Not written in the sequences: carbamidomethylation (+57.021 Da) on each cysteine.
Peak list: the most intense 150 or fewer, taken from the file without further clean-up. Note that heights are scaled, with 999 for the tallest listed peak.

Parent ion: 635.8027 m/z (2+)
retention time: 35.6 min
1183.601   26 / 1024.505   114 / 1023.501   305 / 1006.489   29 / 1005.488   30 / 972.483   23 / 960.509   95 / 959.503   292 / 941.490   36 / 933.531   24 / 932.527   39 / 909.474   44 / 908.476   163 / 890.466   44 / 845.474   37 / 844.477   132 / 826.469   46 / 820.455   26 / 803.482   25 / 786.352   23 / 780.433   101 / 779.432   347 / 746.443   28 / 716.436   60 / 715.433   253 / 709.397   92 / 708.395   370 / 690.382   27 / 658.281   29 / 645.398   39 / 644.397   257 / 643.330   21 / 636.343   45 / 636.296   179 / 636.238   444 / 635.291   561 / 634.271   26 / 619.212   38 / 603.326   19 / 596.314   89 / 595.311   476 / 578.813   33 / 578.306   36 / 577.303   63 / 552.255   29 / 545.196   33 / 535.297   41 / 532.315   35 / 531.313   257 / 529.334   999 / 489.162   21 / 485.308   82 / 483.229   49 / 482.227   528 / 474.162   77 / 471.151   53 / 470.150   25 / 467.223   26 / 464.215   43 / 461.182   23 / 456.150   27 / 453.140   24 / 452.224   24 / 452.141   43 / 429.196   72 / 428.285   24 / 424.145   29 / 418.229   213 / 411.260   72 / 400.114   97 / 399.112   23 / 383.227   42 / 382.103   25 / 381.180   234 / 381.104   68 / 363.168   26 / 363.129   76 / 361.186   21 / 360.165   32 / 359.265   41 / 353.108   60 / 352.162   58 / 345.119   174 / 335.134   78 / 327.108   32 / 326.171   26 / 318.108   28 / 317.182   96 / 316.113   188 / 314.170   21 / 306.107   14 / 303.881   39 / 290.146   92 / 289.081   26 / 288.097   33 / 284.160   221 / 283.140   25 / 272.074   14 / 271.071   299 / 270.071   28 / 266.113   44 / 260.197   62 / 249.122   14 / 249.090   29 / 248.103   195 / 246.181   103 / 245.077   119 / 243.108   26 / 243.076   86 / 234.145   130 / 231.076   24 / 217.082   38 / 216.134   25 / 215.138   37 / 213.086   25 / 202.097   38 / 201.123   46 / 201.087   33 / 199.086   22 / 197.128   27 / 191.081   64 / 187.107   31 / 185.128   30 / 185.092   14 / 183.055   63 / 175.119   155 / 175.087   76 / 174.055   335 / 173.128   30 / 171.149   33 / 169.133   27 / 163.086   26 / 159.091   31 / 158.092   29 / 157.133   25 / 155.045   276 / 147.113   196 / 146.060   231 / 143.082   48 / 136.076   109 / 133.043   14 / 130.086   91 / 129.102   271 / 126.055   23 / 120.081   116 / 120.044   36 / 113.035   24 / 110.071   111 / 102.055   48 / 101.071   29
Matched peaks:
- 482.227: y4
- 595.311: y5
- 708.395: y6
- 779.432: y7
- 1023.501: y9
- 959.503: y9-CH4SO
- 129.102: y1-H2O
- 531.313: y5-CH4SO
- 644.397: y6-CH4SO
- 715.433: y7-CH4SO
- 381.180: y3
- 418.229: y4-CH4SO
- 147.113: y1
- 248.103: b2
- 316.113: DEA internal
- 345.119: b3-H2O
- 908.476: y8
- 844.477: y8-CH4SO
- 234.145: y2
- 1024.505: y9 M+1
- 780.433: y7 M+1
- 317.182: y3-CH4SO
- 960.509: y9-CH4SO M+1
- 709.397: y6 M+1
- 130.086: y1-NH3
- 596.314: y5 M+1
- 335.134: a3
- 474.162: b4-H2O
- 363.129: b3
- 429.196: DEAL internal
- 577.303: y5-H2O
- 716.436: y7-CH4SO M+1
- 483.229: y4 M+1
- 102.055: imm. E
- 909.474: y8 M+1
- 890.466: y8-H2O
- 464.215: y4-H2O
- 645.398: y6-CH4SO M+1
- 845.474: y8-CH4SO M+1
- 578.306: y5-H2O M+1
- 532.315: y5-CH4SO M+1
- 545.196: b5-H2O
- 159.091: imm. W
- 1005.488: y9-H2O
- 1006.489: y9-H2O M+1
- 658.281: b6-H2O
- 690.382: y6-H2O
- 363.168: y3-H2O
- 216.134: y2-H2O
- 314.170: EAL internal
Proposed sequence: GW[Trp->Kynurenin]DEALLTM[Oxidation]SK (prob. 0.90)
PTMs: oxidation to kynurenine on W2 and oxidation on M9
Matched intensity: 48%
From protein: Peptidyl-prolyl cis-trans isomerase FKBP3 (FKBP3, Q00688)
Organism: Homo sapiens
Observed mass: 1269.591 Da
Order not shown by the fragments: G1-W2

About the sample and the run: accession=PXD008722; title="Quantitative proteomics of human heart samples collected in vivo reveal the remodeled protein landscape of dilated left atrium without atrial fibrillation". The material is from Homo sapiens. Conditions of this sample: material: right atrium biopsy; clinical group: mitral valve regurgitation; fraction: 9. Peptides were generated by digestion with trypsin. MS2 spectra: HCD, acquired on Q Exactive.